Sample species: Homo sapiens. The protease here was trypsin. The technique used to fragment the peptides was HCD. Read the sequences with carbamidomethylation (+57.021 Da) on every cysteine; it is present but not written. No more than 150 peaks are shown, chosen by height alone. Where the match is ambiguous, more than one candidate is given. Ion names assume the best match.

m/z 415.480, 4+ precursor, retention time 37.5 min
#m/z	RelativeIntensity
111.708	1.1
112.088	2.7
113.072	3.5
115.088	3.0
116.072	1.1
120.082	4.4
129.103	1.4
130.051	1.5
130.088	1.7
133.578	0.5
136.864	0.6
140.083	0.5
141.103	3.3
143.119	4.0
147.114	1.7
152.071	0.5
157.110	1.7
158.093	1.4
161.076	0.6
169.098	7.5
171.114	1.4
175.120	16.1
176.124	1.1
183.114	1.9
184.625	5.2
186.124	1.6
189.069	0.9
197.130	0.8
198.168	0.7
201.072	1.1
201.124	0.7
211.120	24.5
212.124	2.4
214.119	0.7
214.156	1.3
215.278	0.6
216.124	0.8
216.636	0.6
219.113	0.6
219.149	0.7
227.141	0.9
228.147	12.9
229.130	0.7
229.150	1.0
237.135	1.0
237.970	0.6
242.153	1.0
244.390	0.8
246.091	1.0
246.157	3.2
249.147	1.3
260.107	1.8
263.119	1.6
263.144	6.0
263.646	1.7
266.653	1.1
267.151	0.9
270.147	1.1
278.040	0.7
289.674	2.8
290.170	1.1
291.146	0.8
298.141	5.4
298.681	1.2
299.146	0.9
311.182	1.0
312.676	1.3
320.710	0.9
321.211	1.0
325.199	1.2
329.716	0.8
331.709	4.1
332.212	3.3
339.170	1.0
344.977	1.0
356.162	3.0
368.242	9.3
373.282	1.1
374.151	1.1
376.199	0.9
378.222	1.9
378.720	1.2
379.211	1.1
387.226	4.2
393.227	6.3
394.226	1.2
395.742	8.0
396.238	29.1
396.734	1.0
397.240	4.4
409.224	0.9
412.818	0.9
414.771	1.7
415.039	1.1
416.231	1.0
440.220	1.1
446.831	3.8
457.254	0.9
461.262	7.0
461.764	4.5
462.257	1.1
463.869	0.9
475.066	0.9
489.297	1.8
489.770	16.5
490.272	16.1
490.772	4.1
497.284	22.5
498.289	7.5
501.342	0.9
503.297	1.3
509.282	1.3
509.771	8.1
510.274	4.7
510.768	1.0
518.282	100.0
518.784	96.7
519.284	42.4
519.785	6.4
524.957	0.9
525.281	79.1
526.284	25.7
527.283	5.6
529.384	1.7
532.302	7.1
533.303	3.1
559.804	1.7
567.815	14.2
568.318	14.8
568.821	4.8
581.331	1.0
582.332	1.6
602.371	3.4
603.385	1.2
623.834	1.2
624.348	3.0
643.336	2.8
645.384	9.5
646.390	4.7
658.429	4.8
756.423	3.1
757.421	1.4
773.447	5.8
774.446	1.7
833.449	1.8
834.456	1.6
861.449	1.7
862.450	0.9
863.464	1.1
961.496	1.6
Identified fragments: 112.088 = imm(R-NH3); 120.082 = imm(F); 141.103 = int PA-CO; 157.110 = y1-H2O; 158.093 = y1-NH3; 161.076 = int GM-CO; 169.098 = int PA; 175.120 = y1; 176.124 = y1 isotope; 189.069 = int GM; 211.120 = b2-NH3; 212.124 = b2-NH3 isotope; 214.119 = int VGG; 214.156 = int QL-CO; 219.113 = int FA; 228.147 = b2; 229.130 = y2-NH3; 229.150 = b2 isotope; 242.153 = int QL; 246.091 = int GGM; 246.157 = y2; 260.107 = int MQ; 263.144 = b5²⁺; 263.646 = b5²⁺ isotope; 266.653 = y4-NH3²⁺; 298.141 = int PAE; 299.146 = int PAE isotope; 312.676 = b6²⁺; 325.199 = b3; 331.709 = y5²⁺; 332.212 = y5²⁺ isotope; 368.242 = a4; 374.151 = int GGMQ; 376.199 = y3-NH3; 378.222 = b4-H2O; 379.211 = b4-NH3; 387.226 = y6-NH3²⁺; 393.227 = y3; 394.226 = y3 isotope; 395.742 = y6²⁺; 396.238 = b4; 397.240 = b4 isotope; 461.262 = y7²⁺; 461.764 = y7²⁺ isotope; 489.770 = y8²⁺; 490.272 = y8²⁺ isotope; 490.772 = y8²⁺ 2nd isotope; 497.284 = a5; 498.289 = a5 isotope; 509.771 = y9-NH3²⁺; 510.274 = y9-NH3²⁺ isotope; 518.282 = y9²⁺; 518.784 = y9²⁺ isotope; 519.284 = y9²⁺ 2nd isotope; 519.785 = y9²⁺ 3rd isotope; 525.281 = b5; 526.284 = b5 isotope; 527.283 = b5 2nd isotope; 532.302 = y4-NH3; 533.303 = y4-NH3 isotope; 567.815 = y10²⁺; 568.318 = y10²⁺ isotope; 568.821 = y10²⁺ 2nd isotope; 623.834 = y11-NH3²⁺; 624.348 = b6; 645.384 = y5-NH3; 646.390 = y5-NH3 isotope; 773.447 = y6-NH3; 774.446 = y6-NH3 isotope; 961.496 = y8-NH3
Call: ARPAEVGGMQLRFAR
Confidence: near certain
Share of listed intensity explained: 86%; Bonds covered: 12 of 14; From protein: Deoxyuridine 5'-triphosphate nucleotidohydrolase, mitochondrial (DUT, P33316); Observed mass: 1657.891 Da